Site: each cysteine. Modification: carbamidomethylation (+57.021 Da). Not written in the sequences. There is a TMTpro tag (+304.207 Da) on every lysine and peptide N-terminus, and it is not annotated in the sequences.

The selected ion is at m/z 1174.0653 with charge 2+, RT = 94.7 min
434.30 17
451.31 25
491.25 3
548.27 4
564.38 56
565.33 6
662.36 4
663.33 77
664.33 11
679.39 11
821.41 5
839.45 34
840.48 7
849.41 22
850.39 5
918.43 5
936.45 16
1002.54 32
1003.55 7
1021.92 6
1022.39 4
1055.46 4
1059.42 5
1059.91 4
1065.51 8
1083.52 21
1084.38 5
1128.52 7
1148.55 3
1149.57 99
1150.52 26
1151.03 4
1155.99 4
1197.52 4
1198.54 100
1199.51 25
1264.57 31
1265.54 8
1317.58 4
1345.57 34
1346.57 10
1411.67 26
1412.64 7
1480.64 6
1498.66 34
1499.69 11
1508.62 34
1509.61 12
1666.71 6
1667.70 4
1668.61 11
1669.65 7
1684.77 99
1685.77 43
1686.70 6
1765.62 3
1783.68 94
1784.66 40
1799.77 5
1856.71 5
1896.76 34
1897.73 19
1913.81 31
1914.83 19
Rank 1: EGGDWSFDFYCDLK (confident, 99%)
Modifications: only the fixed ones | Elemental formula: C95[13C]14H153N19[15N]4O32S | Theoretical neutral mass: 2346.1124 Da | Mass error: +1.6 ppm | Bonds covered: 13 of 13 | Species: Streptomyces formicae | Precursor neutral mass: 2346.116 Da
Assigned peaks:
434.30 17 b1 or y1-NH3
451.31 25 y1
491.25 3 b2
548.27 4 b3
564.38 56 y2
565.33 6 y2 isotope
662.36 4 y3-NH3
663.33 77 b4
664.33 11 b4 isotope
679.39 11 y3
821.41 5 ?
839.45 34 y4
840.48 7 y4 isotope
849.41 22 b5
850.39 5 b5 isotope
918.43 5 b6-H2O
936.45 16 b6
1002.54 32 y5
1003.55 7 y5 isotope
1021.92 6 ?
1022.39 4 ?
1055.46 4 a7
1059.42 5 ?
1059.91 4 ?
1065.51 8 b7-H2O
1083.52 21 b7
1084.38 5 b7 isotope
1128.52 7 ?
1148.55 3 ?
1149.57 99 y6
1150.52 26 y6 isotope
1151.03 4 ?
1155.99 4 ?
1197.52 4 ?
1198.54 100 b8
1199.51 25 b8 isotope
1264.57 31 y7
1265.54 8 y7 isotope
1317.58 4 a9
1345.57 34 b9
1346.57 10 b9 isotope
1411.67 26 y8
1412.64 7 y8 isotope
1480.64 6 ?
1498.66 34 y9
1499.69 11 y9 isotope
1508.62 34 b10
1509.61 12 b10 isotope
1666.71 6 y10-H2O
1667.70 4 ?
1668.61 11 b11
1669.65 7 b11 isotope
1684.77 99 y10
1685.77 43 y10 isotope
1686.70 6 ?
1765.62 3 b12-H2O
1783.68 94 b12
1784.66 40 b12 isotope
1799.77 5 y11
1856.71 5 y12
1896.76 34 b13
1897.73 19 b13 isotope
1913.81 31 y13
1914.83 19 y13 isotope

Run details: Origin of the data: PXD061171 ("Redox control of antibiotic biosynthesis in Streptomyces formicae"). Origin (species): Streptomyces formicae. The proteins were cleaved with trypsin. MS/MS on Orbitrap Eclipse, fragmentation by CID. Low-resolution MS/MS; allow 0.5 m/z on fragment masses.